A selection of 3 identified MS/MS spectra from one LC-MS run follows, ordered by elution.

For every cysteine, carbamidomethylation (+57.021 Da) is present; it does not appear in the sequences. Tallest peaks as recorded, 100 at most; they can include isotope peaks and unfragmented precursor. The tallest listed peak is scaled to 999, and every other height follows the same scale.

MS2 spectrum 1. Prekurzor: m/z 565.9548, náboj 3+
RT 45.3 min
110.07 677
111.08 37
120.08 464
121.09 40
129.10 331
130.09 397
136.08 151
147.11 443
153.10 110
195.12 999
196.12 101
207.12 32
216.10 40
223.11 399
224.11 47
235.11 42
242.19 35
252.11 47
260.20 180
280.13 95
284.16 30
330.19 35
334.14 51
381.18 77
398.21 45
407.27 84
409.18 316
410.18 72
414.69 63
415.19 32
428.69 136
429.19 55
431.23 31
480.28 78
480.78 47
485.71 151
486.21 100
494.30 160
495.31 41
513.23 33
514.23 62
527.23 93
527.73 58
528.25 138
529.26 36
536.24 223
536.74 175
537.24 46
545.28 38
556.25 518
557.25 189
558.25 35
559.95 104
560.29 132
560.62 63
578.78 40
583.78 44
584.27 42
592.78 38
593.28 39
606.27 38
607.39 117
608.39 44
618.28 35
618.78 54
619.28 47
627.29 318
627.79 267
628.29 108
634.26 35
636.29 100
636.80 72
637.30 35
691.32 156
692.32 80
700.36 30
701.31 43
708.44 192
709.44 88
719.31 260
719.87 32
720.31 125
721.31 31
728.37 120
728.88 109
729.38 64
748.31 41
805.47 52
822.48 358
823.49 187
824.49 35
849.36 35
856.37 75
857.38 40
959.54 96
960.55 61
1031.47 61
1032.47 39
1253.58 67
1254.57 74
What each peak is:
m/z 110.07: imm. H
m/z 111.08: imm. H iso1
m/z 120.08: imm. F
m/z 121.09: imm. F iso1
m/z 129.10: y1-H2O
m/z 130.09: y1-NH3
m/z 136.08: imm. Y
m/z 147.11: y1
m/z 207.12: SF-CO internal
m/z 216.10: NT internal
m/z 223.11: b2-H2O
m/z 224.11: b2-H2O iso1
m/z 235.11: SF internal
m/z 242.19: y2-H2O
m/z 252.11: HN internal
m/z 260.20: y2
m/z 280.13: b3-H2O
m/z 334.14: GEF internal
m/z 407.27: y3
m/z 409.18: b4-H2O
m/z 410.18: b4-H2O iso1
m/z 428.69: b7-H2O++
m/z 429.19: b7-H2O++ iso1
m/z 480.28: y8++
m/z 480.78: y8++ iso1
m/z 485.71: b8-H2O++
m/z 486.21: b8-H2O++ iso1
m/z 494.30: y4
m/z 495.31: y4 iso1
m/z 536.24: b9-H2O++
m/z 536.74: b9-H2O++ iso1
m/z 537.24: b9-H2O++ iso2
m/z 556.25: b5-H2O
m/z 557.25: b5-H2O iso1
m/z 558.25: b5-H2O iso2
m/z 559.95: precursor-H2O+++
m/z 560.29: precursor-H2O+++ iso1
m/z 560.62: precursor-H2O+++ iso2
m/z 592.78: b10-H2O++
m/z 593.28: b10-H2O++ iso1
m/z 607.39: y5
m/z 608.39: y5 iso1
m/z 636.29: b11-H2O++
m/z 636.80: b11-H2O++ iso1
m/z 637.30: b11-H2O++ iso2
m/z 708.44: y6
m/z 709.44: y6 iso1
m/z 719.31: b6-H2O
m/z 720.31: b6-H2O iso1
m/z 721.31: b6-H2O iso2
m/z 728.37: y12++
m/z 728.88: y12++ iso1
m/z 729.38: y12++ iso2
m/z 822.48: y7
m/z 823.49: y7 iso1
m/z 824.49: y7 iso2
m/z 856.37: b7-H2O
m/z 857.38: b7-H2O iso1
m/z 959.54: y8
m/z 960.55: y8 iso1
Sequences that fit:
1) (+42.01)-TPGEFYHNTLSFLK (prob. 0.99)
Matched intensity: 70%
Bond coverage: 9 of 13

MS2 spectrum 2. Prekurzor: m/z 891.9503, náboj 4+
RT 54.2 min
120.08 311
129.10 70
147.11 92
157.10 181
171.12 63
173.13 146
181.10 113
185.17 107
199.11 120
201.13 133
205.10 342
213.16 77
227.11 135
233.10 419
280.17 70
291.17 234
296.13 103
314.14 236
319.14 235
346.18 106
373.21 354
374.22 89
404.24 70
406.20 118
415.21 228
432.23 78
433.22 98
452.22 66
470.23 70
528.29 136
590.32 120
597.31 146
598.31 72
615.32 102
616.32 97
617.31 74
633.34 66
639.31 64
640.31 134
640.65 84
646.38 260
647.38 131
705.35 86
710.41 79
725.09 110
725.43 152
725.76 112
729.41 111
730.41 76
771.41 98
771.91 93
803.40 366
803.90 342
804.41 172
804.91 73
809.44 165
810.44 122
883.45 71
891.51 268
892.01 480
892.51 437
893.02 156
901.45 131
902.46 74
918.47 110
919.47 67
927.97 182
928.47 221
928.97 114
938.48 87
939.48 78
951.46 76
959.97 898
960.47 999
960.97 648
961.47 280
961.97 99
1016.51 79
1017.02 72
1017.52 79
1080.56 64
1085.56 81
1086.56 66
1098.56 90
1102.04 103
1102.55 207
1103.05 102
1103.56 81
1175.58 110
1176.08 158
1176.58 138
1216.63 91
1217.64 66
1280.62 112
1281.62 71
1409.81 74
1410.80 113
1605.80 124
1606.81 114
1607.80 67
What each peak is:
m/z 120.08: imm. F
m/z 129.10: y1-H2O
m/z 147.11: y1
m/z 171.12: IG internal
m/z 173.13: IS-CO internal
m/z 181.10: PT-H2O internal
m/z 199.11: PT internal
m/z 201.13: IS internal
m/z 205.10: a2
m/z 227.11: PE internal
m/z 233.10: b2
m/z 291.17: y3
m/z 296.13: DPT-H2O internal
m/z 314.14: DPT internal
m/z 319.14: FGN internal
m/z 346.18: b3
m/z 406.20: y4
m/z 415.21: b4-H2O
m/z 432.23: FGNL internal
m/z 433.22: b4
m/z 528.29: b5-H2O
m/z 590.32: y6
m/z 615.32: b6-H2O
m/z 616.32: PTVFGN internal
m/z 633.34: b6
m/z 639.31: PTDPEV internal
m/z 640.31: y18+++
m/z 640.65: y18+++ iso1
m/z 705.35: y7
m/z 771.41: y15-CH4SO++
m/z 771.91: y15-CH4SO++ iso1
m/z 803.40: y15++
m/z 803.90: y15++ iso1
m/z 804.41: y15++ iso2
m/z 804.91: y15++ iso3
m/z 918.47: b9
m/z 919.47: b9 iso1
m/z 927.97: y18-CH4SO++
m/z 928.47: y18-CH4SO++ iso1
m/z 928.97: y18-CH4SO++ iso2
m/z 959.97: y18++
m/z 960.47: y18++ iso1
m/z 960.97: y18++ iso2
m/z 961.47: y18++ iso3
m/z 1016.51: y19++
m/z 1017.02: y19++ iso1
m/z 1017.52: y19++ iso2
m/z 1098.56: b11-H2O
m/z 1102.04: y21++
m/z 1102.55: y21++ iso1
m/z 1103.05: y21++ iso2
m/z 1175.58: y22++
m/z 1176.08: y22++ iso1
m/z 1176.58: y22++ iso2
m/z 1216.63: y12-CH4SO
m/z 1217.64: y12-CH4SO iso1
m/z 1280.62: y12
m/z 1281.62: y12 iso1
m/z 1605.80: y15
m/z 1606.81: y15 iso1
m/z 1607.80: y15 iso2
Sequences that fit:
1) TMISLSIGDPTVFGNLPTDPEVTQAM(+15.99)KDALDSGK (prob. 0.99)
Matched intensity: 68%
Bond coverage: 16 of 33

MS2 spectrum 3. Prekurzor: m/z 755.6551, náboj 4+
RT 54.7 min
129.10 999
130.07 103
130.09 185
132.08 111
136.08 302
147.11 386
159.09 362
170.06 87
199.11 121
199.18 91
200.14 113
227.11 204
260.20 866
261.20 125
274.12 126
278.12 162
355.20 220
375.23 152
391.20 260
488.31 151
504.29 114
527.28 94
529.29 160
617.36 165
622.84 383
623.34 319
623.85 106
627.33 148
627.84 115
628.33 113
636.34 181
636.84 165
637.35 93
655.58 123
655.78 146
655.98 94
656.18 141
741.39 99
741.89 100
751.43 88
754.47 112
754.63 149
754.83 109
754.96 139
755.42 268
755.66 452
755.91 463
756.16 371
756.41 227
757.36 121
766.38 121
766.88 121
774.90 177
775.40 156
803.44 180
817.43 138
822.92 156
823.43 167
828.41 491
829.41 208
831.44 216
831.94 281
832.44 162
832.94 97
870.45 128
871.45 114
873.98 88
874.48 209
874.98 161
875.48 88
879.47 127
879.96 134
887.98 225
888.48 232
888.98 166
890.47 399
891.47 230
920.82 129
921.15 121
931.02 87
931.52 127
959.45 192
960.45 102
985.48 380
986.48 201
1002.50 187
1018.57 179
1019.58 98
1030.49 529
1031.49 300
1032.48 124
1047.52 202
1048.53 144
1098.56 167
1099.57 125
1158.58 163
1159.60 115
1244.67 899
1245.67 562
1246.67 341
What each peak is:
m/z 129.10: y1-H2O
m/z 130.09: y1-NH3
m/z 136.08: imm. Y
m/z 147.11: y1
m/z 159.09: imm. W
m/z 260.20: y2
m/z 261.20: y2 iso1
m/z 355.20: PEK internal
m/z 375.23: y3
m/z 391.20: LYN internal
m/z 488.31: y4
m/z 504.29: LYNL internal
m/z 617.36: y5
m/z 622.84: y10++
m/z 623.34: y10++ iso1
m/z 623.85: y10++ iso2
m/z 757.36: PEKSWE internal
m/z 803.44: y6
m/z 874.48: y14++
m/z 874.98: y14++ iso1
m/z 875.48: y14++ iso2
m/z 890.47: y7
m/z 891.47: y7 iso1
m/z 920.82: b24+++
m/z 921.15: b24+++ iso1
m/z 931.02: y15++
m/z 931.52: y15++ iso1
m/z 1018.57: y8
m/z 1019.58: y8 iso1
m/z 1244.67: y10
m/z 1245.67: y10 iso1
m/z 1246.67: y10 iso2
Sequences that fit:
1) TLAESMGIEVKLYNLLPEKSWEIDLK (prob. 0.90)
Matched intensity: 43%
Bond coverage: 11 of 25

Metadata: Species sampled: Homo sapiens. The protein sample was treated with trypsin for digestion. Fragmentation was carried out by HCD.